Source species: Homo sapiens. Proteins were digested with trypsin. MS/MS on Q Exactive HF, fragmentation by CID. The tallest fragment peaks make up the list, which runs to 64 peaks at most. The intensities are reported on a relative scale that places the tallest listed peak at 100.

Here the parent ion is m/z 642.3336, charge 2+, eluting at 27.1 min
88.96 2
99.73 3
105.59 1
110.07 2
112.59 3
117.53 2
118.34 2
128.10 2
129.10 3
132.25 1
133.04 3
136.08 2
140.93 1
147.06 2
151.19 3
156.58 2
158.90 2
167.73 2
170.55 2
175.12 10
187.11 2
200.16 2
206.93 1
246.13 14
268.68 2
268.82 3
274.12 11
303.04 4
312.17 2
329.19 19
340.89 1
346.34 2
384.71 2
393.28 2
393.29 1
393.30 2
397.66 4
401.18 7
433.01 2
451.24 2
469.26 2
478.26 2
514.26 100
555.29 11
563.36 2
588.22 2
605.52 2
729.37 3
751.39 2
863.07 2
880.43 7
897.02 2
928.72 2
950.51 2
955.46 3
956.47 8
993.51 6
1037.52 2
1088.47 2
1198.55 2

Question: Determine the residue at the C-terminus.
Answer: R, that is, arginine.

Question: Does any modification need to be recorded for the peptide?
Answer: Yes - carbamidomethylation on C1.

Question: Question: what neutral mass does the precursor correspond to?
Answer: The m/z less the proton mass (1.00728), all multiplied by 2, is 1282.653 Da.

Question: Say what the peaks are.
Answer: 175.12 (y1 +R), 329.19 (y3 +PG), 555.29 (y5 +PE), 384.71 (y7++ +GR), 274.12 (b2 +C[+57.0215]L), 729.37 (b6), 955.46 (b8 +PE), 312.17 (y3-NH3), 751.39 (y7-NH3), 880.43 (y8-NH3), 993.51 (y9-NH3), 133.04 (a1), 246.13 (a2)

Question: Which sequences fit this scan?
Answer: {"C[+57.0215]LLEGRPEPGR": "98%"}

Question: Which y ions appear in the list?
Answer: y1, y3, y5 and y7.

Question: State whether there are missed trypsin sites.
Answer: Zero missed sites.

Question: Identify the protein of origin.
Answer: NF-kappa-B inhibitor epsilon (NFKBIE, O00221), residues 345 to 355.

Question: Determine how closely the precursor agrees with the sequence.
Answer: Against the calculated m/z of 642.3299, the error is +5.8 ppm.